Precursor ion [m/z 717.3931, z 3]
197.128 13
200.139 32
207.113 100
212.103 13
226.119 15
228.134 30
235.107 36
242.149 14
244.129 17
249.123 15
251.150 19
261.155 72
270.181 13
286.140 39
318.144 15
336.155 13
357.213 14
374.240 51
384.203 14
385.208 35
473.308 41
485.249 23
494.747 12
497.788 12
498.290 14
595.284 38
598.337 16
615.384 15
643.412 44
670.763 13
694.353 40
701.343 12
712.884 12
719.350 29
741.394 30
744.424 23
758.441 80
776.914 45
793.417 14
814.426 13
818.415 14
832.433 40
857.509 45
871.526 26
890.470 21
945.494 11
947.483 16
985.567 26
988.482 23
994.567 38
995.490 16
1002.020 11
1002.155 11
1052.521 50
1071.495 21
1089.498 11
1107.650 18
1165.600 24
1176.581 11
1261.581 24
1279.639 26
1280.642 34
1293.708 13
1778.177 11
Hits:
- AYTFVHLYGINIDGIVINK [very high]
Formula: C102H156N24O27
Calculated monoisotopic mass: 2149.1572 Da
Share of listed intensity explained: 61%
Precursor neutral mass: 2149.157 Da
Ions assigned: 261.155 y2; 374.240 y3; 473.308 y4; 643.412 y6; 758.441 y7; 871.526 y8; 985.567 y9; 235.107 b2; 336.155 b3; 719.350 b6; 832.433 b7; 995.490 b8; 1052.521 b9; 1165.600 b10; 1279.639 b11; 244.129 y2-NH3; 357.213 y3-NH3; 318.144 b3-H2O; 701.343 b6-H2O; 814.426 b7-H2O; 207.113 a2; 200.139 int IN-CO; 228.134 int IN; 249.123 int TF; 251.150 int HL; 270.181 int GIV; 286.140 int IDG; 384.203 int FVH; 385.208 int DGIV; 485.249 int TFVH; 1280.642 b11 M+1
Probably co-isolated: VKTDEETGQTLIAGMGELHLEILVDR (4+), giving 615.384 y5; 744.424 y6; 857.509 y7; 994.567 y8; 1089.498 b10; 1107.650 y9; 1293.708 y11

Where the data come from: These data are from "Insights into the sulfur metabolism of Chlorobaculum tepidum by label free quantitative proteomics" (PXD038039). The analysed material came from Chlorobaculum tepidum TLS. Sample details: material: whole cell lysate; time: 20 hours post incubation. Digest: trypsin. Fragmentation by HCD.